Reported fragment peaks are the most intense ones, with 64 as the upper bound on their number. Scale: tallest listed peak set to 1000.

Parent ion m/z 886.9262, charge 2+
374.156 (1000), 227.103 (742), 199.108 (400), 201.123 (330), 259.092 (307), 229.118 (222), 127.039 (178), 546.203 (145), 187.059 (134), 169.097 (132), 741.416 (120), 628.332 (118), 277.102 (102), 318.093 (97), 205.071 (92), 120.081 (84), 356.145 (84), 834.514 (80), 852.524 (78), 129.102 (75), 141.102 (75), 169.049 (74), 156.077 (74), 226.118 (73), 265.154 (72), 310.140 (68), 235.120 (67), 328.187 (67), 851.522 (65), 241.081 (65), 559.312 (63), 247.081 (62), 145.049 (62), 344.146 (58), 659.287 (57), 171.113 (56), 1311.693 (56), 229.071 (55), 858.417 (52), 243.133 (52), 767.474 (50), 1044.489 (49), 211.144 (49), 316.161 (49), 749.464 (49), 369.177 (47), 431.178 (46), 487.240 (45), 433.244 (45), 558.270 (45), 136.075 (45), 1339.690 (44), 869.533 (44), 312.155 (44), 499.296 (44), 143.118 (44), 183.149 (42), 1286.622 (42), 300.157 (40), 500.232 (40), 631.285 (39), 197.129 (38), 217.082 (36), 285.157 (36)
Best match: DISDDIKAGEIEIPEE (0.98)
Modified residues: none
Theoretical neutral mass: 1771.8364 Da
Precursor mass error: +0.8 ppm
Fragment matches: 374.16: y3 | 201.12: a2 | 259.09: y2-18 | 229.12: b2 | 546.20: b5 | 277.10: y2 | 318.09: int(SDD) | 356.15: y3-18 | 344.15: int(DDI) | 659.29: b6 | 858.42: b8 | 1044.49: b10 | 431.18: b4 | 487.24: y4 | 1286.62: b12 | 300.16: int(GEI)

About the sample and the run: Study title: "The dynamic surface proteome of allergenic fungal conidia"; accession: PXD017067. Recorded for this sample: organism: Alternaria alternata; material: resting conidia. The digestion used trypsin. The measurements were made on Q Exactive.